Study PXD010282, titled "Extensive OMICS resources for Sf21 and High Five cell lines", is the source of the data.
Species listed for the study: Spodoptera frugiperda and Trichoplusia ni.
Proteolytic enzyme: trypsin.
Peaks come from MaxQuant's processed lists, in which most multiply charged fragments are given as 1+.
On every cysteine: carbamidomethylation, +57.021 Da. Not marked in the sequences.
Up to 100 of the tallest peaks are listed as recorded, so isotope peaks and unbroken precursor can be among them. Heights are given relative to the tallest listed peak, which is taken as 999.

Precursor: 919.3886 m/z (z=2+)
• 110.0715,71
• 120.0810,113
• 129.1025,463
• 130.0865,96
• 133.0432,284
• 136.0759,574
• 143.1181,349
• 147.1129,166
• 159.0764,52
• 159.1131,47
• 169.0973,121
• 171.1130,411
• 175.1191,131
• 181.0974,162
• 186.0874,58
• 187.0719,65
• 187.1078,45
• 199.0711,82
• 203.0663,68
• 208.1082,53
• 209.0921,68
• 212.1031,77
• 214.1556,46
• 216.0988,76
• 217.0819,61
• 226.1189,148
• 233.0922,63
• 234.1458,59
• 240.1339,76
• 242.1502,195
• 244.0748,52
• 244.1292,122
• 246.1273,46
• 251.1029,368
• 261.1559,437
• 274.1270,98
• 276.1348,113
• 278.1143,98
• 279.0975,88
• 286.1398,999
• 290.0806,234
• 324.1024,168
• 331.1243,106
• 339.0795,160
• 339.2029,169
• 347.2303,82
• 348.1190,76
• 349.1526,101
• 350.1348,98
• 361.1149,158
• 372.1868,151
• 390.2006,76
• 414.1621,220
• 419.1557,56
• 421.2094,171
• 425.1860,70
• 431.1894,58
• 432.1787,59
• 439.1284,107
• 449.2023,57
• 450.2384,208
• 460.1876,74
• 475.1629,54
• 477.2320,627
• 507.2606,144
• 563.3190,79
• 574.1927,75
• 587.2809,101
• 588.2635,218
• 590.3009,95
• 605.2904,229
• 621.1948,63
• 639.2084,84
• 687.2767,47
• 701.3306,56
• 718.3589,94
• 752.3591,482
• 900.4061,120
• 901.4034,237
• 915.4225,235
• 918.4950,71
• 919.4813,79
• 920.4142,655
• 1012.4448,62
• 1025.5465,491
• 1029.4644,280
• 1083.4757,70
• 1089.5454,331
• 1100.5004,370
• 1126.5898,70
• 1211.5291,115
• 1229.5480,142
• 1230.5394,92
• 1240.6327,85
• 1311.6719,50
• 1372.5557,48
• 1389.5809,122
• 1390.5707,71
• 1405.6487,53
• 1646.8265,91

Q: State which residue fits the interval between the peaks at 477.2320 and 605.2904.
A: It works out to 128.0584, which fits glutamine (Q) (residue mass 128.0586).

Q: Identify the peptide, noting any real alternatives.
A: VADYCEANYFQSENK
Confidence: 0.99
Other candidates: none

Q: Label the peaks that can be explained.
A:
ion	m/z
imm(F)	120.0810
y1-H2O	129.1025
y1-NH3	130.0865
imm(C(cam))	133.0432
imm(Y)	136.0759
a2	143.1181
y1	147.1129
internal-AD-CO	159.0764
b2	171.1130
internal-AN	186.0874
internal-AD	187.0719
internal-SE-H2O	199.0711
internal-QS	216.0988
internal-SE	217.0819
y2-NH3	244.1292
internal-DY-CO	251.1029
y2	261.1559
internal-FQ	276.1348
internal-NY	278.1143
internal-DY	279.0975
b3	286.1398
internal-CE	290.0806
internal-YC	324.1024
internal-SEN	331.1243
internal-ANY	349.1526
internal-ADY	350.1348
y3-H2O	372.1868
y3	390.2006
a4	421.2094
internal-NYF	425.1860
b4-H2O	431.1894
internal-DYC	439.1284
b4	449.2023
internal-CEAN	475.1629
y4	477.2320
y5-H2O	587.2809
y5-NH3	588.2635
y5	605.2904
y6	752.3591
y7	915.4225
y8-NH3	1012.4448
y8	1029.4644
y9-NH3	1083.4757
y9	1100.5004
y10-H2O	1211.5291
y10	1229.5480
y11-NH3	1372.5557
y11	1389.5809

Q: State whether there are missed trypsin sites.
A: No site was missed.

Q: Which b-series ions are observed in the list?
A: b2, b3 and b4.